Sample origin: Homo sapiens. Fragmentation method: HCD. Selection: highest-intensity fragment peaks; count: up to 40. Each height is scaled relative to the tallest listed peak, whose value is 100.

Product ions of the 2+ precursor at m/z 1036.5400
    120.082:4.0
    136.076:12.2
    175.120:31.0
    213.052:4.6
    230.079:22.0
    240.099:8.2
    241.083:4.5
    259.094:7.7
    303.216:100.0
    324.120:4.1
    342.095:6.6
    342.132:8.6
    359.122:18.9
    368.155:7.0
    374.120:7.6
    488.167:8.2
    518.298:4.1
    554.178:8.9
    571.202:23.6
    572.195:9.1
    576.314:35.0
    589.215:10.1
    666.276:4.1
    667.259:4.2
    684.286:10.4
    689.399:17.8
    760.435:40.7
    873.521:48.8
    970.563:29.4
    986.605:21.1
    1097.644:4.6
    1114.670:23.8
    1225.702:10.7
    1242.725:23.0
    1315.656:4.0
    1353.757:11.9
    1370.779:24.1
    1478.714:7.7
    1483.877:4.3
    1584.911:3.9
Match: NDEETIQQQILALSADKR
Est. probability: 99%
Other candidates: -
Calculated mass: 2071.0546 Da
Error: +5.3 ppm
Cleavages seen: 14 of 17
Taxon: Homo sapiens
Ions assigned:
    120.082:4.0 ?
    136.076:12.2 ?
    175.120:31.0 y1
    213.052:4.6 b2-NH3
    230.079:22.0 b2
    240.099:8.2 ?
    241.083:4.5 internal EE-H2O
    259.094:7.7 internal EE
    303.216:100.0 y2
    324.120:4.1 ?
    342.095:6.6 b3-NH3
    342.132:8.6 ?
    359.122:18.9 b3
    368.155:7.0 ?
    374.120:7.6 internal DEE
    488.167:8.2 b4
    518.298:4.1 ?
    554.178:8.9 ?
    571.202:23.6 b5-H2O
    572.195:9.1 ?
    576.314:35.0 y5
    589.215:10.1 b5
    666.276:4.1 ?
    667.259:4.2 ?
    684.286:10.4 b6-H2O
    689.399:17.8 y6
    760.435:40.7 y7
    873.521:48.8 y8
    970.563:29.4 ?
    986.605:21.1 y9
    1097.644:4.6 y10-NH3
    1114.670:23.8 y10
    1225.702:10.7 y11-NH3
    1242.725:23.0 y11
    1315.656:4.0 ?
    1353.757:11.9 y12-NH3
    1370.779:24.1 y12
    1478.714:7.7 ?
    1483.877:4.3 y13
    1584.911:3.9 y14